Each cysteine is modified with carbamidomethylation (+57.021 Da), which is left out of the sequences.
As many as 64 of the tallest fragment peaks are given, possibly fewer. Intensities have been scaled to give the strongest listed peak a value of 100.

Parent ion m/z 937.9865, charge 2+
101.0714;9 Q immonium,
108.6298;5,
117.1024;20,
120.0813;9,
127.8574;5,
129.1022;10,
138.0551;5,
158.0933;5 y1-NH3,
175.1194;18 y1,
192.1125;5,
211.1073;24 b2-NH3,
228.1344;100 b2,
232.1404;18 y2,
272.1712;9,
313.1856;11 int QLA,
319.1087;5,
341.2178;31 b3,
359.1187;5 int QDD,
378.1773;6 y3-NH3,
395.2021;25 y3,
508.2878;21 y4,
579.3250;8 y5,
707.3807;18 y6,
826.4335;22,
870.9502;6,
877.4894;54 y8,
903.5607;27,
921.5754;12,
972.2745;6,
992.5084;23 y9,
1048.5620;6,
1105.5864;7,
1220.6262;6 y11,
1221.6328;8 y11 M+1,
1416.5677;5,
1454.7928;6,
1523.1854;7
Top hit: VQLAQDDIDGIQAIYGR
ID confidence: confident
Not ruled out: nothing close
Formula: C81H131N23O28; Explained intensity: 69%; From protein: Interstitial collagenase (MMP1, P03956); Protein positions: 246-262; Observed mass: 1873.958 Da; Order taken from the database: V1-Q2, A4-D6, D7-I8, G10-I11

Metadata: The biological source of the sample is Homo sapiens. Primary human endothelial cells (HUVEC) were stimulated with interleukin 1-beta to study the inflammatory response. Secreted proteins in the supernatant were profiled by label-free proteomics. Precursors were fragmented using HCD.